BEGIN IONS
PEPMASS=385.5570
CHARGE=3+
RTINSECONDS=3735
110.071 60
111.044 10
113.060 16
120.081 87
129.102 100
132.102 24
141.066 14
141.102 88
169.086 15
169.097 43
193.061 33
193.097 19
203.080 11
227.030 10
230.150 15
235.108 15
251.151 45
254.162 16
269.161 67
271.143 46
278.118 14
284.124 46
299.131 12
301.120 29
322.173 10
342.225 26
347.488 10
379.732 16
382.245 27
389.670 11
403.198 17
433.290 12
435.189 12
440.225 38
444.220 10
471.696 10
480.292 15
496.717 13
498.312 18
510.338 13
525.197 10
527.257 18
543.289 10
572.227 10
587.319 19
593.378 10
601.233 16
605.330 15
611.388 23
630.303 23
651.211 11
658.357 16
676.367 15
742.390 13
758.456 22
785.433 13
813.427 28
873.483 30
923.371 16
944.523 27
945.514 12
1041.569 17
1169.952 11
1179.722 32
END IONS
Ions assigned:
y1: 132.102
y2: 269.161
y3: 382.245
y4: 510.338
y5: 611.388
y6: 758.456
y6^2+: 379.732
y7: 873.483
y8: 944.523
y9: 1041.569
y2-H2O: 251.151
y5-H2O: 593.378
int. PAD: 284.124
int. ADFT: 435.189
int. TKLH: 480.292
Imm-H: 110.071
Imm-F: 120.081
Best candidate: LPADFTKLHL
Assignment confidence: 99%
Modifications: none | Chemical formula: C55H87N13O14 | Calculated monoisotopic mass: 1153.6495 Da | Mass error: -0.3 ppm | Explained intensity: 36% | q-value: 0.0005 | Protein: Rap guanine nucleotide exchange factor 2 (RAPGEF2, Q9Y4G8) | Protein positions: 21-30 | Neutral mass: 1153.649 Da | Order not shown by the fragments: none

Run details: The sample was prepared from Homo sapiens. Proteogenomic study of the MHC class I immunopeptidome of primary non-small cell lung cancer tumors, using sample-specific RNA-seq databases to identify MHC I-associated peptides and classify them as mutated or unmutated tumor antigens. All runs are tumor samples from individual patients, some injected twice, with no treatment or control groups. Sample details: material: lung tumor tissue; clinical group: non-small cell lung carcinoma; extract: MHC class I immunoprecipitation (W6/32), eluted peptides. The peptides under study were measured in the absence of a protease digestion step. Analysis was carried out on orbitrap.